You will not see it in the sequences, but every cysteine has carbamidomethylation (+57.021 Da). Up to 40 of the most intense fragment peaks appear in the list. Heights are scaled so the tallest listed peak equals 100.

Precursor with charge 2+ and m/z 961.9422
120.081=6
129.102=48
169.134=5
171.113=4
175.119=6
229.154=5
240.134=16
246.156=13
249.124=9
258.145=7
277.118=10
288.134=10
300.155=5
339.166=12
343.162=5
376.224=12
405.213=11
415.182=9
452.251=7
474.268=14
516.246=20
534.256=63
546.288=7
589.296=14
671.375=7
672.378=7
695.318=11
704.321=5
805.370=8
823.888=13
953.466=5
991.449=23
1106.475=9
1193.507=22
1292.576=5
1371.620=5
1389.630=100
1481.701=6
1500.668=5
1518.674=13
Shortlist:
1. FEKEPVSDWTDDVEAR (confident)
PTMs: none; Elemental formula: C84H123N21O31; Calculated mass: 1921.8694 Da; Mass error: +0.2 ppm; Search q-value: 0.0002; Protein: Pyruvate kinase 1 (CDC19, P00549); Taxon: Saccharomyces cerevisiae; Observed mass: 1921.870 Da; Peptide ends: one end was not made by the enzyme; Order not fixed by the main ion series: F1-E2, V13-E14
What each peak is: y1 +R (175.119), y2 +A (246.156), y4 +VE (474.268), y5 +D (589.296), y6 +D (704.321), y7 +T (805.370), y8 +W (991.449), y9 +D (1106.475), y10 +S (1193.507), y11 +V (1292.576), y12 +P (1389.630), y12++ (695.318), y13 +E (1518.674), y14++ +K (823.888), b2 +FE (277.118), b3 +K (405.213), b4 +E (534.256), y12-H2O (1371.620), y13-H2O (1500.668), b4-H2O (516.246), a2 (249.124), internal EK-H2O (240.134), internal EK (258.145), internal WT (288.134), internal VEA (300.155), internal DVEA (415.182), Imm-F (120.081)

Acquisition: The sample under study is from Saccharomyces cerevisiae. Recorded for this sample: material: affinity-purified protein complexes from cell lysate; medium: YPD rich medium; time: grown to OD600 1.0; extract: anti-FLAG or IgG bead affinity purification, on-bead trypsin digest. The enzyme used for digestion was trypsin. Spectra from Q Exactive HF, fragmentation method HCD.